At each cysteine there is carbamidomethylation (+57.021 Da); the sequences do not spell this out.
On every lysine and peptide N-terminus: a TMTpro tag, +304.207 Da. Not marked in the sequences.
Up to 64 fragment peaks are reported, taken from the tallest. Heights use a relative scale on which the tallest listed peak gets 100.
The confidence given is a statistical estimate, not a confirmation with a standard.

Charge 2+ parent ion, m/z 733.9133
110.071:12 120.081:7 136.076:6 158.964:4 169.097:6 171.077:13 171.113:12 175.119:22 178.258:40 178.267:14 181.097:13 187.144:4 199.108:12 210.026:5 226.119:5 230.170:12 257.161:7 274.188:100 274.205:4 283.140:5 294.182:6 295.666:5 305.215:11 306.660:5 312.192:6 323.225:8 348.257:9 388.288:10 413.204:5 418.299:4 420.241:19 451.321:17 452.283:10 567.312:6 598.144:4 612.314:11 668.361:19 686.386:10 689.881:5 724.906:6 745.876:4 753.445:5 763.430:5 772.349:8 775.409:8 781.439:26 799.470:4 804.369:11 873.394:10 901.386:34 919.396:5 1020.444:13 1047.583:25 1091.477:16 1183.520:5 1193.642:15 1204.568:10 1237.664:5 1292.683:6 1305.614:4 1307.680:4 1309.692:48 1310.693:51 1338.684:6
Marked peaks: {"175.119": "y1", "274.188": "y2", "686.386": "y6", "799.470": "y7", "1047.583": "y9", "420.241": "b1", "567.312": "b2", "668.361": "b3", "781.439": "b4", "1193.642": "b8", "257.161": "y2-NH3", "763.430": "b4-H2O", "753.445": "a4", "724.906": "parent-H2O^2", "294.182": "TLP-H2O internal", "312.192": "TLP internal", "413.204": "PISD internal", "120.081": "F immonium", "305.215": "tag ion"}
Proposed sequence: DFTLPISDVR (very strong)
PTMs: only the fixed ones | Error: +1.3 ppm | Cleavages seen: 6 of 9 | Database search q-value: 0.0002 | Source protein: Monofunctional C1-tetrahydrofolate synthase, mitochondrial (Mthfd1l, Q3V3R1) | Position in protein: 925-934

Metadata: The analysed material came from Mus musculus. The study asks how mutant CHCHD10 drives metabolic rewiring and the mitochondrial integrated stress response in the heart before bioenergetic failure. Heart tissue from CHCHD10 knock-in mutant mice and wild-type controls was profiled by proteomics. Sample details: material: heart. Digestion protease: trypsin. Fragment spectra were generated by HCD and measured on Orbitrap Fusion Lumos.